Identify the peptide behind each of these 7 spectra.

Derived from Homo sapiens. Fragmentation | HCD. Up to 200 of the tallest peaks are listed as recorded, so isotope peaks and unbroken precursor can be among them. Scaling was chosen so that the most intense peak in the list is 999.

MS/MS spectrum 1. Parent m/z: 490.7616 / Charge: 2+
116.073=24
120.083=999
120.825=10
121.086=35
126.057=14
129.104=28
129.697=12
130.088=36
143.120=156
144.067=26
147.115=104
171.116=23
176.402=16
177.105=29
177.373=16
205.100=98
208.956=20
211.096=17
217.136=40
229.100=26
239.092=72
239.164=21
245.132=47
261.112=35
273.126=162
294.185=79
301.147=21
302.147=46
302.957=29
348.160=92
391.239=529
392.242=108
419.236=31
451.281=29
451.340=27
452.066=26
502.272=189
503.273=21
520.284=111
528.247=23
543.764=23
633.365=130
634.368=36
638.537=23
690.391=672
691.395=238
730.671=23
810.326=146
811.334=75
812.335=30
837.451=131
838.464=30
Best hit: (+42.01)-TFGIEPFK, probability 99%
Modified residues: acetylation on the N-terminus
Mass error: +7.3 ppm
Cleavages seen: 7 of 7
Taxon: Homo sapiens
Assigned peaks: a1 116.073; F immonium 120.083; F immonium M+1 121.086; y1-H2O 129.104; y1-NH3 130.088; internal-GI-CO 143.120; b1 144.067; y1 147.115; internal-GI 171.116; internal-FG-CO 177.105; internal-FG 205.100; internal-PF-CO 217.136; internal-PF 245.132; b2-H2O 273.126; y2 294.185; b3 348.160; y3 391.239; y3 M+1 392.242; y7^2+ 419.236; y4-H2O 502.272; y4-H2O M+1 503.273; y4 520.284; y5 633.365; y5 M+1 634.368; y6 690.391; y6 M+1 691.395

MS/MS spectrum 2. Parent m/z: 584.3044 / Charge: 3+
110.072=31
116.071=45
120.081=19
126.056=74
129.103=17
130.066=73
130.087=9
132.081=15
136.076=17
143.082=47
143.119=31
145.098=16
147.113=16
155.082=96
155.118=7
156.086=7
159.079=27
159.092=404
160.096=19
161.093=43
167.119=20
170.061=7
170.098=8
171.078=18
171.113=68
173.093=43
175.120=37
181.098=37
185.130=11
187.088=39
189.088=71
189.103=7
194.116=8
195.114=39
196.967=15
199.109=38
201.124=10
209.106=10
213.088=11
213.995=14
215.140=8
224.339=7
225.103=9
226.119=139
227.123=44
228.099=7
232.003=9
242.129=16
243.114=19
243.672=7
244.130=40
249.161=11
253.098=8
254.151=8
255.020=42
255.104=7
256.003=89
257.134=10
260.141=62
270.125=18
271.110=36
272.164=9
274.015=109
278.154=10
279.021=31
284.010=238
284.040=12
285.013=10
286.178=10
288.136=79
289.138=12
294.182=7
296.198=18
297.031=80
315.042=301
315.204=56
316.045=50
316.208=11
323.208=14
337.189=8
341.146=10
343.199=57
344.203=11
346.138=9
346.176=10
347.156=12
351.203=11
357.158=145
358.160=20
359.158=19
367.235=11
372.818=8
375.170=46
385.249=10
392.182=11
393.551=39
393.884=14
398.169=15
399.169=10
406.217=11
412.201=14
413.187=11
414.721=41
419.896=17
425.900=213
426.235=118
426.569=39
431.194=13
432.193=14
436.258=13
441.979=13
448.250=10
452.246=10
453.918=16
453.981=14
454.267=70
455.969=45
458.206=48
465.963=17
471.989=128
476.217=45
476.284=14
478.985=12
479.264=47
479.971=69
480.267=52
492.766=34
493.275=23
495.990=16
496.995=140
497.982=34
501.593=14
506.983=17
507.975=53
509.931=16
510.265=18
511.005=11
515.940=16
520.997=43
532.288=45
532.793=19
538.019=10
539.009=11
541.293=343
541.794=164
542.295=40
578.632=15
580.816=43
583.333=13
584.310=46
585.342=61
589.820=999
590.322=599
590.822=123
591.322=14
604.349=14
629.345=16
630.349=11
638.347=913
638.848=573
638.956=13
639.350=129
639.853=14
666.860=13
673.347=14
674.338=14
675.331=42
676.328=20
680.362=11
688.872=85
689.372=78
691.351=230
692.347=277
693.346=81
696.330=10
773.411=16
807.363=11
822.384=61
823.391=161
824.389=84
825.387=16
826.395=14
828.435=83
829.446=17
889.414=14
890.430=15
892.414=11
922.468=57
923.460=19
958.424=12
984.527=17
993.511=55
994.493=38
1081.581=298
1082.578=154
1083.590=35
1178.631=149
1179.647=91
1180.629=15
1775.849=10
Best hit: STWTPPPGVHSQTLSR, probability 99%
Modified residues: none
Mass error: +6.6 ppm
Cleavages seen: 10 of 15
Assigned peaks: H immonium 110.072; internal-PG 155.082; internal-PG M+1 156.086; W immonium 159.092; W immonium M+1 160.096; a2 161.093; internal-PP-CO 167.119; b2-H2O 171.078; internal-TP-CO 171.113; y1 175.120; internal-TP-H2O 181.098; b2 189.088; internal-PP 195.114; internal-TP 199.109; internal-LS 201.124; internal-TL 215.140; internal-PGV 254.151; internal-TW-CO 260.141; internal-TW-H2O 270.125; internal-TW 288.136; internal-TW M+1 289.138; y6-H2O^2+ 337.189; internal-QTL 343.199; internal-QTL M+1 344.203; internal-PPGV 351.203; b3-H2O 357.158; b3-H2O M+1 358.160; b3 375.170; y7^2+ 414.721; b4-H2O 458.206; b4 476.217; y4 476.284; y9^2+ 492.766; y10-H2O^2+ 532.288; y10-H2O^2+ M+1 532.793; y10^2+ 541.293; y10^2+ M+1 541.794; y10^2+ M+2 542.295; precursor-NH3^3+ 578.632; y11-H2O^2+ 580.816; y11^2+ 589.820; y11^2+ M+1 590.322; y11^2+ M+2 590.822; y11^2+ M+3 591.322; y5 604.349; y12-H2O^2+ 629.345; y12^2+ 638.347; y12^2+ M+1 638.848; y12^2+ M+2 639.350; y12^2+ M+3 639.853; y13-NH3^2+ 680.362; y13^2+ 688.872; y13^2+ M+1 689.372; y7 828.435; y9 984.527; y10 1081.581; y10 M+1 1082.578; y10 M+2 1083.590; y11 1178.631

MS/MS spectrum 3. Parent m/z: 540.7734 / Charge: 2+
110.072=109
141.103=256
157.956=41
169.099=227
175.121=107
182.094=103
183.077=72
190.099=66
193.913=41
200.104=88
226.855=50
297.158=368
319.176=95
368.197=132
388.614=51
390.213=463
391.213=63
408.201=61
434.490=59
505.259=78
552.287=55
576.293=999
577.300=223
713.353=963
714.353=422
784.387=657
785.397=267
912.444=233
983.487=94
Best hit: PAQAHWASGR, probability 99%
Modified residues: none
Mass error: +5.7 ppm
Cleavages seen: 8 of 9
Taxon: Homo sapiens
Assigned peaks: H immonium 110.072; a2 141.103; b2 169.099; y1 175.121; internal-AQ 200.104; b3 297.158; y3 319.176; b4 368.197; y4 390.213; y4 M+1 391.213; internal-AQAH 408.201; b5 505.259; y5 576.293; y5 M+1 577.300; y6 713.353; y6 M+1 714.353; y7 784.387; y7 M+1 785.397; y8 912.444; y9 983.487

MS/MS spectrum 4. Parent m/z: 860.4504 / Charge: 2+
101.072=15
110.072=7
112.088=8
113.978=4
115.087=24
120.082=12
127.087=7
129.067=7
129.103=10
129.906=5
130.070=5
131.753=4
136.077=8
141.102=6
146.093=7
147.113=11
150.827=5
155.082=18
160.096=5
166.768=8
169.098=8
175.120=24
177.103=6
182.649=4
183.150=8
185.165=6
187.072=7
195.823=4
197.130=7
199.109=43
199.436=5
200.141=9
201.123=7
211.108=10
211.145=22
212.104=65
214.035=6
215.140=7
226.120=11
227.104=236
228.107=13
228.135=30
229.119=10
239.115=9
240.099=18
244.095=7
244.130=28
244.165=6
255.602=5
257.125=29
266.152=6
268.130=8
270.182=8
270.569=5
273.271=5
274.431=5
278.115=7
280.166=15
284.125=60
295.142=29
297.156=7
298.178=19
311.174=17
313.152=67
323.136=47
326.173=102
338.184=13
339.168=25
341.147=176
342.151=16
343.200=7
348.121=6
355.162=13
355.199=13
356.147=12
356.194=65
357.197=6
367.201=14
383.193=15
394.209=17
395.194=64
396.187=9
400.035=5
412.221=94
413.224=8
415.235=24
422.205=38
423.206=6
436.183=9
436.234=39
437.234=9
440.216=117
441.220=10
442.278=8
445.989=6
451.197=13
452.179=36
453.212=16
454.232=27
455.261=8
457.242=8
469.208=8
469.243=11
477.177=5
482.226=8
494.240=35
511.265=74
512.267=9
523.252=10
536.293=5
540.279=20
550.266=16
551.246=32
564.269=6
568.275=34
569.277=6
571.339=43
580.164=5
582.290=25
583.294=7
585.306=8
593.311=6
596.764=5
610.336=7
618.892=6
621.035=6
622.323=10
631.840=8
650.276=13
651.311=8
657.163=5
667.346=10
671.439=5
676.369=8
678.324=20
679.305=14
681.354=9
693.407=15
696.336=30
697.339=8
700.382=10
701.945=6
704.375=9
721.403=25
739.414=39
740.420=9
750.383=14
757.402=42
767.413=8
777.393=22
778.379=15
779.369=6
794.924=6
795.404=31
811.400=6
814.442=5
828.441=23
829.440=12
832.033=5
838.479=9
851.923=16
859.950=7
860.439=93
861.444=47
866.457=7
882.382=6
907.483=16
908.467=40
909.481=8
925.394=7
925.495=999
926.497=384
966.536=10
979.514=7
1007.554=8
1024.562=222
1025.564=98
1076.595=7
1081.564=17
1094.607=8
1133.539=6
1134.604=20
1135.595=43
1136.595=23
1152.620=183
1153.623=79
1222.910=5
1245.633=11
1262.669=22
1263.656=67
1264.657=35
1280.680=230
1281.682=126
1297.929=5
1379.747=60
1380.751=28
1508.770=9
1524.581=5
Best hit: GGPEVQQVPAGERPLW, probability 99%
Modified residues: none
Mass error: +7.1 ppm
Cleavages seen: 11 of 15
Taxon: Homo sapiens
Assigned peaks: Q immonium 101.072; R-NH3 immonium 112.088; internal-GP-CO 127.087; internal-AG 129.067; internal-PA-CO 141.102; internal-GP 155.082; internal-PA 169.098; internal-PL-CO 183.150; internal-GE 187.072; internal-VP 197.130; internal-PE-CO 199.109; internal-VQ-CO 200.141; internal-EV-CO 201.123; internal-EV-H2O 211.108; internal-PL 211.145; b3 212.104; internal-PAG 226.120; internal-PE 227.104; internal-PE M+1 228.107; internal-VQ 228.135; internal-EV 229.119; internal-QQ 257.125; internal-GPE 284.125; a4 313.152; b4-H2O 323.136; internal-PEV 326.173; b4 341.147; b4 M+1 342.151; internal-PAGE 355.162; internal-VQQ 356.194; internal-VQQ M+1 357.197; internal-GPEV 383.193; a5 412.221; a5 M+1 413.224; y3 415.235; b5-H2O 422.205; b5-H2O M+1 423.206; b5 440.216; b5 M+1 441.220; internal-PEVQ 454.232; internal-VQQV 455.261; internal-PAGER 511.265; internal-PAGER M+1 512.267; a6 540.279; b6-H2O 550.266; b6-NH3 551.246; b6 568.275; b6 M+1 569.277; y4 571.339; internal-PEVQQ 582.290; internal-PEVQQ M+1 583.294; y11-H2O^2+ 631.840; b7-H2O 678.324; b7-NH3 679.305; b7 696.336; b7 M+1 697.339; y5 700.382; y6 757.402; a8 767.413; b8-H2O 777.393; b8-NH3 778.379; b8 795.404; y7 828.441; y7 M+1 829.440; y8-H2O 907.483; y8-NH3 908.467; y8 925.495; y8 M+1 926.497; y9 1024.562; y9 M+1 1025.564; y10-H2O 1134.604; y10-NH3 1135.595; y10-NH3 M+1 1136.595; y10 1152.620; y10 M+1 1153.623; y11-H2O 1262.669; y11-NH3 1263.656; y11-NH3 M+1 1264.657; y11 1280.680; y11 M+1 1281.682; y12 1379.747; y12 M+1 1380.751

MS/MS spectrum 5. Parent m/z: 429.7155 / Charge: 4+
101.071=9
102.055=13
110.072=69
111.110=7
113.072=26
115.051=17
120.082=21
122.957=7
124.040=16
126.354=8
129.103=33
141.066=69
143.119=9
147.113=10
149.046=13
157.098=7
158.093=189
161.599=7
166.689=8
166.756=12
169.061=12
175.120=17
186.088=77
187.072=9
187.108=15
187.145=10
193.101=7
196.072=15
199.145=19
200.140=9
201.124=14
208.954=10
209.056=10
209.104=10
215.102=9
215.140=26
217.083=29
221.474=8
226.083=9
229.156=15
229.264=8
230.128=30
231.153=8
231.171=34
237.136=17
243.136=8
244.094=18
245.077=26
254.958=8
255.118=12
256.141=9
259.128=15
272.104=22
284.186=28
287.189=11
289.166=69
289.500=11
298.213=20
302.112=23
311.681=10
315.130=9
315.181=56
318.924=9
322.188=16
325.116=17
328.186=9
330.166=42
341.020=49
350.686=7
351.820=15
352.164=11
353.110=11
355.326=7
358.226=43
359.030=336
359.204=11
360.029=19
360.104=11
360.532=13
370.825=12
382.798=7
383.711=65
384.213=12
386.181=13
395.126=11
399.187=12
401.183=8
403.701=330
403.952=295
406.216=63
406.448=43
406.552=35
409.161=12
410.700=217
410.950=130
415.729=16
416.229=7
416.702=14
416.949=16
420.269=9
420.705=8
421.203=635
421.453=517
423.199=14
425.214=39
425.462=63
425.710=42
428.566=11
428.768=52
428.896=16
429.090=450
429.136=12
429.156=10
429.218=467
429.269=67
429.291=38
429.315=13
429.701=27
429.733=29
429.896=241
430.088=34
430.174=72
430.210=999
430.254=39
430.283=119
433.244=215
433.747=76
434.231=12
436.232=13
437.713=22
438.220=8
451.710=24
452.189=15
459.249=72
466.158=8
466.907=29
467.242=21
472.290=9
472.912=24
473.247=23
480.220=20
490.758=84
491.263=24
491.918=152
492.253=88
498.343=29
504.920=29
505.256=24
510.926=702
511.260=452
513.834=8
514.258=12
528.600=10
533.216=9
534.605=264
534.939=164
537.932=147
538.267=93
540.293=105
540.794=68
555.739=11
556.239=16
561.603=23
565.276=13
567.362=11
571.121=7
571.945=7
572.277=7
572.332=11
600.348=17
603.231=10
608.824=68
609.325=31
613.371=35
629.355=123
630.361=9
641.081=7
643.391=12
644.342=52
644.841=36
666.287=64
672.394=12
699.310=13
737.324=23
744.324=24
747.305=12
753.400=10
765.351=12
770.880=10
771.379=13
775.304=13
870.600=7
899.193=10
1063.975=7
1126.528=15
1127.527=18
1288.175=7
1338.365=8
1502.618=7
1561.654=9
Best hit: NAGGEAHVDVHGIHFR, probability 99%
Modified residues: none
Mass error: +2.4 ppm
Cleavages seen: 15 of 15
Taxon: Homo sapiens
Assigned peaks: E immonium 102.055; H immonium 110.072; F immonium 120.082; a2 158.093; y2^2+ 161.599; b2-NH3 169.061; y1 175.120; b2 186.088; b3-NH3 226.083; y3^2+ 230.128; internal-GGE 244.094; y6^3+ 256.141; y7^3+ 289.166; y7^3+ M+1 289.500; internal-AGGE 315.130; y5^2+ 315.181; y2 322.188; internal-HVD 352.164; y6^2+ 383.711; y6^2+ M+1 384.213; y10^3+ 406.216; y10^3+ M+1 406.552; internal-AHVD 423.199; precursor-H2O^4+ 425.214; precursor-NH3^4+ 425.462; precursor-NH3^4+ M+1 425.710; y7^2+ 433.244; y7^2+ M+1 433.747; y3 459.249; y12^3+ 472.912; y12^3+ M+1 473.247; y8^2+ 490.758; y8^2+ M+1 491.263; y13^3+ 491.918; y13^3+ M+1 492.253; y14^3+ 510.926; y14^3+ M+1 511.260; y15^3+ 534.605; y15^3+ M+1 534.939; y9^2+ 540.293; y9^2+ M+1 540.794; y4 572.332; y10^2+ 608.824; y10^2+ M+1 609.325; y5 629.355; y5 M+1 630.361; y11^2+ 644.342; y11^2+ M+1 644.841

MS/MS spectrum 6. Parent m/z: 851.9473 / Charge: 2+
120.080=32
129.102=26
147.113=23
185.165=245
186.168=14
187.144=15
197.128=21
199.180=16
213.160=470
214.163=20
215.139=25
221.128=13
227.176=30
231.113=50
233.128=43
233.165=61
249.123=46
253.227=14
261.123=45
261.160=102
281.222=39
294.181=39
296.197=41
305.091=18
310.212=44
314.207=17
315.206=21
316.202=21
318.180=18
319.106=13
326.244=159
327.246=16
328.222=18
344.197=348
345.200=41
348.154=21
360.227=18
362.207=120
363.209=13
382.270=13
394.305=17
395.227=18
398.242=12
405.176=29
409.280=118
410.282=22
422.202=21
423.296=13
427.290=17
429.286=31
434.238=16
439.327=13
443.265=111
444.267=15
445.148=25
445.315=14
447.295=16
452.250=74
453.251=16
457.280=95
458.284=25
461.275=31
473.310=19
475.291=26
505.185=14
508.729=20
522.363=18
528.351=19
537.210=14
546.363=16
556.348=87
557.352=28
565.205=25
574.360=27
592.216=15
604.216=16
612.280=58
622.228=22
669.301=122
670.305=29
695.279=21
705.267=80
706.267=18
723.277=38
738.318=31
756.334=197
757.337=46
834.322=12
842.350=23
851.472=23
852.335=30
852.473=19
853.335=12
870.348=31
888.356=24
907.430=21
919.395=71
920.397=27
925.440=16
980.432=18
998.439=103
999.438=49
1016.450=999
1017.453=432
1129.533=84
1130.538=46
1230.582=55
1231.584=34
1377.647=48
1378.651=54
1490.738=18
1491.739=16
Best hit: LVIFTIPYSGC(+57.02)GTFK, probability 99%
Modified residues: carbamidomethylation on C11
Mass error: +0.0 ppm
Cleavages seen: 13 of 14
Taxon: Homo sapiens
Assigned peaks: F immonium 120.080; y1-H2O 129.102; y1 147.113; a2 185.165; a2 M+1 186.168; internal-TI-CO 187.144; internal-TI-H2O 197.128; b2 213.160; b2 M+1 214.163; internal-TI 215.139; internal-FT-CO 221.128; internal-FT-H2O 231.113; internal-PY-CO 233.128; internal-IF-CO 233.165; internal-FT 249.123; internal-PY 261.123; internal-IF 261.160; y2 294.181; internal-SGC(+57.02) 305.091; internal-C(+57.02)GT 319.106; b3 326.244; b3 M+1 327.246; internal-IFT-H2O 344.197; internal-IFT-H2O M+1 345.200; internal-PYS 348.154; internal-VIF 360.227; internal-IFT 362.207; internal-IFT M+1 363.209; y3 395.227; internal-PYSG 405.176; y4-H2O 434.238; a4 445.315; y4 452.250; y4 M+1 453.251; internal-VIFT 461.275; b4 473.310; internal-IFTI 475.291; y9^2+ 508.729; a5 546.363; b5-H2O 556.348; b5-H2O M+1 557.352; internal-PYSGC(+57.02) 565.205; b5 574.360; y5 612.280; internal-PYSGC(+57.02)G 622.228; y6 669.301; y6 M+1 670.305; y7-H2O 738.318; y7 756.334; y7 M+1 757.337; y8 919.395; y8 M+1 920.397; y9-H2O 998.439; y9-H2O M+1 999.438; y9 1016.450; y9 M+1 1017.453; y10 1129.533; y10 M+1 1130.538; y11 1230.582; y11 M+1 1231.584; y12 1377.647; y12 M+1 1378.651; y13 1490.738; y13 M+1 1491.739

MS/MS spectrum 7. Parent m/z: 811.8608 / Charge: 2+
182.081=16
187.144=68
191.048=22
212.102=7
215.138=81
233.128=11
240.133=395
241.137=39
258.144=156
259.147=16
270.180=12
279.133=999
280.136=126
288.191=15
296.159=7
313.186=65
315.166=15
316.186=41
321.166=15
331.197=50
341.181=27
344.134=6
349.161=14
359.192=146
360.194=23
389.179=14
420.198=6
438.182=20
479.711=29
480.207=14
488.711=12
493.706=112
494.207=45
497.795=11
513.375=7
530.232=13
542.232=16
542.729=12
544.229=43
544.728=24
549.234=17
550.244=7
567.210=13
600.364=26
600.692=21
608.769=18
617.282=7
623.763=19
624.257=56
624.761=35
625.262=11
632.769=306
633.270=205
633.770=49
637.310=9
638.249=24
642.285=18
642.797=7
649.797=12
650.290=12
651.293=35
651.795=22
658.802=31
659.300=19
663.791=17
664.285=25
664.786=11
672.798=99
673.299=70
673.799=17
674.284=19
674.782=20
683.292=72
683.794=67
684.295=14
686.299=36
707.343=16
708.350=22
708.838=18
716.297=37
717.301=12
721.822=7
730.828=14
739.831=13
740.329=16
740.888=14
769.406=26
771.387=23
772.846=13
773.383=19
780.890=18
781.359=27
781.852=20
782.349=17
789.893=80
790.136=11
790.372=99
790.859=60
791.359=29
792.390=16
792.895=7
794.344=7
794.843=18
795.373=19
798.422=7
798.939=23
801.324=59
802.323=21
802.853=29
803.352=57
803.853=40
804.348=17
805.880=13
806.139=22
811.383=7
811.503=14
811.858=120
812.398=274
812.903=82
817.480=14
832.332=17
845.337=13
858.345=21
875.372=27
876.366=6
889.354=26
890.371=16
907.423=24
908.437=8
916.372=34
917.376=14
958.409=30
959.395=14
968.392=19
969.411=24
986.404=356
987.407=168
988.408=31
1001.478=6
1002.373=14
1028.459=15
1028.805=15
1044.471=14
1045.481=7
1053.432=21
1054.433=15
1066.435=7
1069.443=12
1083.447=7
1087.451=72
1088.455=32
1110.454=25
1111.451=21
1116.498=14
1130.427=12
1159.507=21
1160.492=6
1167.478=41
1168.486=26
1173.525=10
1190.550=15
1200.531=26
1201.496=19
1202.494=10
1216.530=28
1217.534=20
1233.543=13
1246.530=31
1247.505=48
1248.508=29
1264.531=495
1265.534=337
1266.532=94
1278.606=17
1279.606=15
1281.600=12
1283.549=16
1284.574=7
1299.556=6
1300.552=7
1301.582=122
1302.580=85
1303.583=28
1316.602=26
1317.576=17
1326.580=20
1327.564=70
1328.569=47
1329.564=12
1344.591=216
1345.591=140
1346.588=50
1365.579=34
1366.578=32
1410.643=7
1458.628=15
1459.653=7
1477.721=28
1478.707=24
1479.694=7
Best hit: (+43.01)-TLTPGGHAEHDGQPY, probability 99%
Modified residues: carbamylation on the N-terminus
Mass error: -3.1 ppm
Cleavages seen: 13 of 14
Taxon: Homo sapiens
Assigned peaks: y1 182.081; internal-LT-CO 187.144; internal-PGG 212.102; internal-LT 215.138; b2-H2O 240.133; b2-H2O M+1 241.137; b2 258.144; b2 M+1 259.147; y2 279.133; y2 M+1 280.136; a3 331.197; b3-H2O 341.181; internal-PGGH 349.161; b3 359.192; b3 M+1 360.194; y3-H2O 389.179; internal-PGGHA 420.198; b12^2+ 608.769; y12-H2O^2+ 623.763; y12-NH3^2+ 624.257; y12-NH3^2+ M+1 624.761; y12-NH3^2+ M+2 625.262; y12^2+ 632.769; y12^2+ M+1 633.270; y12^2+ M+2 633.770; b13-H2O^2+ 663.791; b13-NH3^2+ 664.285; b13-NH3^2+ M+1 664.786; b13^2+ 672.798; b13^2+ M+1 673.299; b13^2+ M+2 673.799; y13-H2O^2+ 674.284; y13-NH3^2+ 674.782; y13^2+ 683.292; y13^2+ M+1 683.794; y13^2+ M+2 684.295; b7 707.343; y6 716.297; y6 M+1 717.301; y14-H2O^2+ 730.828; y14^2+ 739.831; y14^2+ M+1 740.329; precursor-H2O^2+ 802.853; precursor-NH3^2+ 803.352; precursor-NH3^2+ M+1 803.853; precursor-NH3^2+ M+2 804.348; precursor^2+ 811.858; y7 845.337; b9 907.423; y8 916.372; y8 M+1 917.376; y9 1053.432; y9 M+1 1054.433; y10 1110.454; y10 M+1 1111.451; b11 1159.507; y11 1167.478; y11 M+1 1168.486; b12 1216.530; b12 M+1 1217.534; y12-H2O 1246.530; y12-NH3 1247.505; y12-NH3 M+1 1248.508; y12 1264.531; y12 M+1 1265.534; y12 M+2 1266.532; a13 1316.602; b13-H2O 1326.580; b13-NH3 1327.564; b13-NH3 M+1 1328.569; b13-NH3 M+2 1329.564; b13 1344.591; b13 M+1 1345.591; b13 M+2 1346.588; y13 1365.579; y13 M+1 1366.578